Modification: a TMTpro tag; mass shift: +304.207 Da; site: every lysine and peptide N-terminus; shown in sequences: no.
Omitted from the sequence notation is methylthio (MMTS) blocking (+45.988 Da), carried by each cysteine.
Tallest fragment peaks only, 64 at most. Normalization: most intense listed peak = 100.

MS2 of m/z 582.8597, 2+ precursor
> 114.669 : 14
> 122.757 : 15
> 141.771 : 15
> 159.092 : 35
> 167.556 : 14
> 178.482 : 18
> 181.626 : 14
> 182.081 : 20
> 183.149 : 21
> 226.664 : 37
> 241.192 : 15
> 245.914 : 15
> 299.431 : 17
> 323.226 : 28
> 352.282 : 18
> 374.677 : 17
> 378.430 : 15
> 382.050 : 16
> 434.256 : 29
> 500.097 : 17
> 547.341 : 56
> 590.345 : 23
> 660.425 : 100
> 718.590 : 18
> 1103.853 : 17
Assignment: ELLPLIY
How sure: 0.85
Competing matches: none in contention
Chemical formula: C51[13C]7H94N8[15N]2O14
Theoretical neutral mass: 1163.7127 Da
Cleavages seen: 4 of 6
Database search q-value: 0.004
Observed mass: 1163.705 Da
Specificity: one end was not made by the enzyme
Residues whose order the peaks leave open: P4-I6
Assignments: y1 = 182.081; b1 = 434.256; b2 = 547.341; b3 = 660.425

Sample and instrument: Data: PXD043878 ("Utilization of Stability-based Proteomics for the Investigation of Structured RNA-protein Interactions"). This one is from Homo sapiens. The sample: strain: LNCaP; material: nuclear lysate. Enzyme used for proteolysis: trypsin. Instrument and fragmentation method: Orbitrap Exploris 480, HCD.